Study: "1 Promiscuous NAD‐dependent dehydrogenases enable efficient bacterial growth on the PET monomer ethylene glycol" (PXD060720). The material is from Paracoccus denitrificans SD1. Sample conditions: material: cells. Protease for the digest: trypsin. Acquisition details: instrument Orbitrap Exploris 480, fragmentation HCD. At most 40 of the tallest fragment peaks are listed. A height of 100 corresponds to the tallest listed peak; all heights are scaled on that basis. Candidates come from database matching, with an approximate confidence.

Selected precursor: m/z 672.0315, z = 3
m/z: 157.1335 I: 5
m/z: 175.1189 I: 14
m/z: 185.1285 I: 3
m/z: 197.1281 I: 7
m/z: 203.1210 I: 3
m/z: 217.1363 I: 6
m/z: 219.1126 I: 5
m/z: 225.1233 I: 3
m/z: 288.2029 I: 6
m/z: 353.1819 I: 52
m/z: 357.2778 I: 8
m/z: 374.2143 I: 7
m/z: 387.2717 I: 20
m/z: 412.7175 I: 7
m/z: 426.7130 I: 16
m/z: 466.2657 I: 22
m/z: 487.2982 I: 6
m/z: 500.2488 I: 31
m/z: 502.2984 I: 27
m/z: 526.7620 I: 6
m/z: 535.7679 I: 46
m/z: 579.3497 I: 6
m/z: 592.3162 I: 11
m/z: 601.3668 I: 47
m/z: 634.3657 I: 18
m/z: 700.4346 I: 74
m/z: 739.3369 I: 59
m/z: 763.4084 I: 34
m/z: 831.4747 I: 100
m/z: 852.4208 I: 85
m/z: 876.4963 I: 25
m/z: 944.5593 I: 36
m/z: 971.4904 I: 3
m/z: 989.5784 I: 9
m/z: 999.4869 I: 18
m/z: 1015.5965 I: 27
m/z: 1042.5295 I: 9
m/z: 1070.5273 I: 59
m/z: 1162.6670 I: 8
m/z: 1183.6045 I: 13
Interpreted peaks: 157.13 = internal AI-28, 175.12 = y1, 185.13 = internal AI, 219.11 = internal FA, 288.20 = y2, 387.27 = y3, 426.71 = b8^2, 500.25 = b9^2, 502.30 = y4, 526.76 = b10-18^2, 535.77 = b10^2, 601.37 = y5, 700.43 = y6, 739.34 = b7, 831.47 = y7, 852.42 = b8, 944.56 = y8, 971.49 = a9, 999.49 = b9, 1015.60 = y9, 1042.53 = a10, 1070.53 = b10, 1162.67 = y10, 1183.60 = b11
Likeliest peptide: RPEGSPDIFAIMVVDVLR
Est. probability: 99%
Elemental formula: C90H148N24O26S | Theoretical neutral mass: 2013.0717 Da | Explained intensity: 76% | Taxon: Paracoccus denitrificans | Stretches of unproven order: R1-D7